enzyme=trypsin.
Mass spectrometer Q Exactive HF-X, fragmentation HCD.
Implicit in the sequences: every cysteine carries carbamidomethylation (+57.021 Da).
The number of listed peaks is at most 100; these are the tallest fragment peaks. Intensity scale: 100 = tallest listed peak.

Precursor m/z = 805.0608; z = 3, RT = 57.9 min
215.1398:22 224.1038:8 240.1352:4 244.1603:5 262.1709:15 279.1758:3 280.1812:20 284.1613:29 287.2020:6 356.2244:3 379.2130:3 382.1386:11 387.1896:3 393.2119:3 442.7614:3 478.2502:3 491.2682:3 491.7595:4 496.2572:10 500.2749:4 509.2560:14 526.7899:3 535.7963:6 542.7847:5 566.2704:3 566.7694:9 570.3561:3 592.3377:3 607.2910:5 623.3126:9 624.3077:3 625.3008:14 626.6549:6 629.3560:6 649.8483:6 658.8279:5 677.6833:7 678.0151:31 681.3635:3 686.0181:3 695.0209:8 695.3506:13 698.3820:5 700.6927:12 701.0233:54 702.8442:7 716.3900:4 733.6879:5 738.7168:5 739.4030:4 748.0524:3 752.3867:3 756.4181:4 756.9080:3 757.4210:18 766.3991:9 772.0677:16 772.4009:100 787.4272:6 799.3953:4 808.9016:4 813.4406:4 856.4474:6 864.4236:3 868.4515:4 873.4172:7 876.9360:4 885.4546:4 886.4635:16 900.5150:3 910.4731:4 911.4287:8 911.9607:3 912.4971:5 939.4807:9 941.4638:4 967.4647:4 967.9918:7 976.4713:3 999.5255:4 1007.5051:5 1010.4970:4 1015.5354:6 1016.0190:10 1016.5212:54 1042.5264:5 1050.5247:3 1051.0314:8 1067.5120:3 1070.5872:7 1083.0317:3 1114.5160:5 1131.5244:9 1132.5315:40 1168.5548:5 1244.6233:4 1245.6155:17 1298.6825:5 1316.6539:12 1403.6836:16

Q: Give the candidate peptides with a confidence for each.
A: TLS(ph)PGK(+4)ENVSALDMEK(+4)ESEEK(+4) 99%

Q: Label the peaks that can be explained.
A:
m/z 772.40: precursor-H3PO4+++
m/z 1016.52: y18++
m/z 1132.53: y9
m/z 678.02: y18+++
m/z 284.16: b3-H3PO4
m/z 215.14: b2
m/z 280.18: y2
m/z 757.42: y6
m/z 1245.62: y10
m/z 1403.68: y12
m/z 886.46: y7
m/z 262.17: y2-H2O
m/z 625.30: y5
m/z 509.26: y8++
m/z 1316.65: y11
m/z 382.14: b3
m/z 496.26: y4
m/z 939.48: y16++
m/z 623.31: y10++
m/z 566.77: y9++
m/z 1051.03: y19-H3PO4++
m/z 911.43: b8
m/z 967.99: y17++
m/z 1070.59: b11-H3PO4
m/z 873.42: y15++
m/z 287.20: int PGK(+4)
m/z 649.85: b13-H3PO4++
m/z 629.36: int PGK(+4)ENV
m/z 535.80: b11-H3PO4++
m/z 1168.55: b11
m/z 1298.68: b13-H3PO4
m/z 607.29: y5-H2O
m/z 733.69: y19+++
m/z 658.83: y11++
m/z 1114.52: y9-H2O
m/z 868.45: y7-H2O
m/z 910.47: b17-H3PO4++
m/z 739.40: y6-H2O
m/z 500.27: b10-H3PO4++
m/z 813.44: b8-H3PO4
m/z 808.90: y14++
m/z 1010.50: b9
m/z 1083.03: b20-H3PO4++
m/z 592.34: b12-H3PO4++
m/z 387.19: int SALD
m/z 379.21: y6++
m/z 478.25: y4-H2O
m/z 864.42: y15-H2O++
m/z 570.36: b6-H3PO4
m/z 393.21: int MEK(+4)